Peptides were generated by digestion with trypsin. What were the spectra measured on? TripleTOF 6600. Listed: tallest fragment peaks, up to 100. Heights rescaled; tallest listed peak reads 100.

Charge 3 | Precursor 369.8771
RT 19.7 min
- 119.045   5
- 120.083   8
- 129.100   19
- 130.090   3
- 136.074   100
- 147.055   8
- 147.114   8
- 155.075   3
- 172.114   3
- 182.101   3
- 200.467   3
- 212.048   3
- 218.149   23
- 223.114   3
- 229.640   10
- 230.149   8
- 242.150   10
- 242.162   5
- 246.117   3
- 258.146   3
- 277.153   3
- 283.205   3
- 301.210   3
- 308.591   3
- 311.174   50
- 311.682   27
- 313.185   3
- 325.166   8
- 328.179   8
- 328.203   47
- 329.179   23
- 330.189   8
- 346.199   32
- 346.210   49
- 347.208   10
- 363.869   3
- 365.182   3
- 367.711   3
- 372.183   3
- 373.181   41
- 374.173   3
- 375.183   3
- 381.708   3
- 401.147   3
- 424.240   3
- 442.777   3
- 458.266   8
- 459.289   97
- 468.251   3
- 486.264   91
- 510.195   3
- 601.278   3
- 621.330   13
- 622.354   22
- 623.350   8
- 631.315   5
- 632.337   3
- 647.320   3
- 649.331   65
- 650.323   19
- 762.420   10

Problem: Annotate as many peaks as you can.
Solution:
- Imm-Y, 136.07
- y4, 459.29
- b4, 486.26
- b5, 649.33
- y3, 346.21
- b3, 373.18
- y5 2+, 311.68
- y3-NH3, 329.18
- y2, 218.15
- y5, 622.35
- b5 isotope, 650.32
- y1-H2O, 129.10
- a5, 621.33
- int IQ, 242.15
- y3 isotope, 347.21
- b6, 762.42
- y1, 147.11
- y4 2+, 230.15
- b5 2+, 325.17
- a4, 458.27
- y5 isotope, 623.35
- b5-H2O, 631.32
- y1-NH3, 130.09
- int LY, 277.15
- int IQA, 313.19
- p-H2O 3+, 363.87
- b6 2+, 381.71
- b4-H2O, 468.25

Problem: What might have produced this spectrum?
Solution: TRDLYIQAK
Reliability: very strong
Competing matches: none